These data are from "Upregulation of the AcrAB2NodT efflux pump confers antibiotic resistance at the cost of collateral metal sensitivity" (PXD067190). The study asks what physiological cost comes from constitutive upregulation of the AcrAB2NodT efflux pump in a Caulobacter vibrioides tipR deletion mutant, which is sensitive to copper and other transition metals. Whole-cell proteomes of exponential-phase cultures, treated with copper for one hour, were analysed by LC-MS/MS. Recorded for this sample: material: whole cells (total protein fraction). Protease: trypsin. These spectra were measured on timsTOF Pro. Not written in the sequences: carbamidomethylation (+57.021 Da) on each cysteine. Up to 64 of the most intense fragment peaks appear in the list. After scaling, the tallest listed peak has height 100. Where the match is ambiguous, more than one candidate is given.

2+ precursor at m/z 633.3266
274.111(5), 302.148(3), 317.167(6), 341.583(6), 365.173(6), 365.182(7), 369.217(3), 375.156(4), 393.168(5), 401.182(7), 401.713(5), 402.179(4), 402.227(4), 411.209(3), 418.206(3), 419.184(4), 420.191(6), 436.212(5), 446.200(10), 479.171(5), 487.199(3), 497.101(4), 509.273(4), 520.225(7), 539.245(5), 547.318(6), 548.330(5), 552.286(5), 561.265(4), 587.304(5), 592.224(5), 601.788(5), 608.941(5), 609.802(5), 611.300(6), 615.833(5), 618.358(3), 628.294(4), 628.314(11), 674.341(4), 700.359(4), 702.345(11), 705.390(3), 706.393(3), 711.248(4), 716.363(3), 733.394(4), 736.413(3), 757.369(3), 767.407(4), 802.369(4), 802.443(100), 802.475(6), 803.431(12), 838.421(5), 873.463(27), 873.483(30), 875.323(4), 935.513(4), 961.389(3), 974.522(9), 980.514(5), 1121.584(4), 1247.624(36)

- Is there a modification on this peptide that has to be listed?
  Nope.

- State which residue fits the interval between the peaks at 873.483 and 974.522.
  The residue matching the gap of 101.039 is threonine (T), residue mass 101.048.

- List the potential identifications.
  GSFTAPSALSATR
Probability correct: 99%

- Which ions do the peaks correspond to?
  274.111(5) ?, 302.148(3) ?, 317.167(6) ?, 341.583(6) ?, 365.173(6) ?, 365.182(7) ?, 369.217(3) ?, 375.156(4) ?, 393.168(5) ?, 401.182(7) ?, 401.713(5) ?, 402.179(4) ?, 402.227(4) ?, 411.209(3) ?, 418.206(3) ?, 419.184(4) ?, 420.191(6) ?, 436.212(5) ?, 446.200(10) b5-H2O, 479.171(5) ?, 487.199(3) ?, 497.101(4) ?, 509.273(4) ?, 520.225(7) ?, 539.245(5) ?, 547.318(6) y5, 548.330(5) ?, 552.286(5) y11-H2O++, 561.265(4) b6, 587.304(5) ?, 592.224(5) ?, 601.788(5) ?, 608.941(5) ?, 609.802(5) ?, 611.300(6) ?, 615.833(5) ?, 618.358(3) y6, 628.294(4) ?, 628.314(11) ?, 674.341(4) ?, 700.359(4) ?, 702.345(11) ?, 705.390(3) y7, 706.393(3) ?, 711.248(4) ?, 716.363(3) ?, 733.394(4) ?, 736.413(3) ?, 757.369(3) ?, 767.407(4) ?, 802.369(4) ?, 802.443(100) y8, 802.475(6) ?, 803.431(12) ?, 838.421(5) ?, 873.463(27) ?, 873.483(30) y9, 875.323(4) ?, 935.513(4) ?, 961.389(3) ?, 974.522(9) y10, 980.514(5) ?, 1121.584(4) y11, 1247.624(36) ?